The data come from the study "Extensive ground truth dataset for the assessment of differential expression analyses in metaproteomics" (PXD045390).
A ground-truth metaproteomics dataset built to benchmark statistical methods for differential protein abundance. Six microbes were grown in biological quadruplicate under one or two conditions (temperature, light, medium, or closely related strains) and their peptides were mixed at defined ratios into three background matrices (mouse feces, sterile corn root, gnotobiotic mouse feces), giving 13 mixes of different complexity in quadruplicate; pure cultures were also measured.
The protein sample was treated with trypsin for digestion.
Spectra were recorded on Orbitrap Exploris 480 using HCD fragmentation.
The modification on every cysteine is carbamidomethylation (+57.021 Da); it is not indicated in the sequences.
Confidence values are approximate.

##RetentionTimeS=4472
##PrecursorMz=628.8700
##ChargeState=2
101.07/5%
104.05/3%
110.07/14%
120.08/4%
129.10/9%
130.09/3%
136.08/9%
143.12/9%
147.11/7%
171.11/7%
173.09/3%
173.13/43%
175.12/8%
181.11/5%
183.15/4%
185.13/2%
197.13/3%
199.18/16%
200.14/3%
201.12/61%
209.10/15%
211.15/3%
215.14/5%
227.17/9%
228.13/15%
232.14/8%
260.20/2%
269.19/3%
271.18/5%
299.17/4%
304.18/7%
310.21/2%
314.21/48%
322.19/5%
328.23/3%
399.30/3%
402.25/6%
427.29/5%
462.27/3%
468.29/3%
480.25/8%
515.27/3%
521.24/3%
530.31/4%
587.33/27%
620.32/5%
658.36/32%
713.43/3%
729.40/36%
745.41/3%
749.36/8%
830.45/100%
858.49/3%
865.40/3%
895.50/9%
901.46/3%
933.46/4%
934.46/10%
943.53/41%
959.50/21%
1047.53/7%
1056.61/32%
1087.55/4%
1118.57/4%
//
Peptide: TVLITAAGQGIGR
Confidence in the match: very high, 99%
Formula: C54H97N17O17
Precursor mass error: +0.5 ppm
Observed mass: 1255.725 Da
Residues whose order the peaks leave open: T1-V2, G10-I11
Identified fragments:
830.45: y(9)
201.12: b(2)
314.21: b(3)
173.13: a(2)
943.53: y(10)
729.40: y(8)
658.36: y(7)
1056.61: y(11)
587.33: y(6)
199.18: int LI-CO
228.13: int GIG
227.17: int LI
143.12: int GI-CO
232.14: y(2)
175.12: y(1)
171.11: int GI
402.25: y(4)
101.07: immonium Q
427.29: b(4)
215.14: int IT
530.31: y(5)
299.17: int QGI
173.09: int TA
328.23: int LIT
197.13: int IT-H2O
399.30: a(4)
310.21: int LIT-H2O